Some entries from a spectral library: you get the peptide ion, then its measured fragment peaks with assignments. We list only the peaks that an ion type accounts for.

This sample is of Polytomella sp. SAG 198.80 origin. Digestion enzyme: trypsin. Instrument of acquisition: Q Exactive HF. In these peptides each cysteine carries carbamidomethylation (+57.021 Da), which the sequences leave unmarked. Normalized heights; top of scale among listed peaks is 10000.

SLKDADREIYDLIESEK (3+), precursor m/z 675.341
• 912.448;9026 [y15^2]
• 903.443;1228 [y15-H2O^2]
• 848.402;10000 [y14^2]
• 839.391;1138 [y14-H2O^2]
• 833.415;1837 [y7]
• 790.889;4604 [y13^2]
• 781.884;581 [y13-H2O^2]
• 718.392;1805 [y6]
• 697.858;1385 [y11^2]
• 653.814;3011 [b11^2]
• 608.635;1171 [y15^3]
• 605.313;574 [y5]
• 596.296;362 [b10^2]
• 492.226;1539 [y4]
• 474.216;413 [y4-H2O]
• 444.241;299 [b4]
• 363.186;1573 [y3]
• 258.143;294 [b5^2]
• 201.122;311 [b2]
• 173.127;1888 [a2]
• 147.112;384 [y1]
• 136.075;351 [Imm-Y]
• 129.102;918 [y1-H2O]
Estimated confidence: 0.99